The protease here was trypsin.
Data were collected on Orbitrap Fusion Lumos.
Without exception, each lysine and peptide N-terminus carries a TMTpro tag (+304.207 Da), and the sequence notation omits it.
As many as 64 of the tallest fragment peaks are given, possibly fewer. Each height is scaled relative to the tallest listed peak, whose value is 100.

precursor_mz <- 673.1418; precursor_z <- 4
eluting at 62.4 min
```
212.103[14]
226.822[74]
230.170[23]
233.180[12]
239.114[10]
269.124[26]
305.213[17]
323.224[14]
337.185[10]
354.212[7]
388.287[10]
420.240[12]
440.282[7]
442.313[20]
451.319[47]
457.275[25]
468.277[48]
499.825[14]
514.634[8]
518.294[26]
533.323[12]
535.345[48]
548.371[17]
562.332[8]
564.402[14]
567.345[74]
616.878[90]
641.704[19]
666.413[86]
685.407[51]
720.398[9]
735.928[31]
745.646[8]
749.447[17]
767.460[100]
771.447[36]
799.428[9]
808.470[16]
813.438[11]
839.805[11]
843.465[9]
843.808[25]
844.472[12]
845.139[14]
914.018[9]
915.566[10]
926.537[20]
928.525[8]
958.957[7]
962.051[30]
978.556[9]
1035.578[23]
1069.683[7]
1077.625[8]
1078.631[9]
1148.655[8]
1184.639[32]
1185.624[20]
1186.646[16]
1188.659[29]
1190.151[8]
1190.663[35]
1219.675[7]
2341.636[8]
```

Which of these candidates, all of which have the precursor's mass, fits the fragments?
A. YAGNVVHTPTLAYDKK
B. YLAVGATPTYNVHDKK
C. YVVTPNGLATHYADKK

Selected: C, YVVTPNGLATHYADKK. Count of matched b and y ions: 5 for A, 5 for B and 20 for C.

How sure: high, 99%
Fragment annotation: 767.460: b(4), 616.878: y(5)^2, 666.413: b(3), 567.345: b(2), 685.407: y(6)^2, 535.345: y(4)^2, 468.277: b(1), 451.319: y(1), 771.447: y(8)^2, 735.928: y(7)^2, 962.051: y(12)^2, 269.124: int. PNG, 457.275: y(6)^3, 1035.578: b(7), 442.313: y(2)^2, 641.704: y(12)^3, 305.213: cleaved tag, 749.447: b(4)-H2O, 212.103: int. PN, 499.825: y(3)^2, 239.114: int. TH, 978.556: b(6), 720.398: b(11)-H2O^2, 514.634: y(8)^3, 1148.655: b(8), 440.282: a(1), 1069.683: y(4)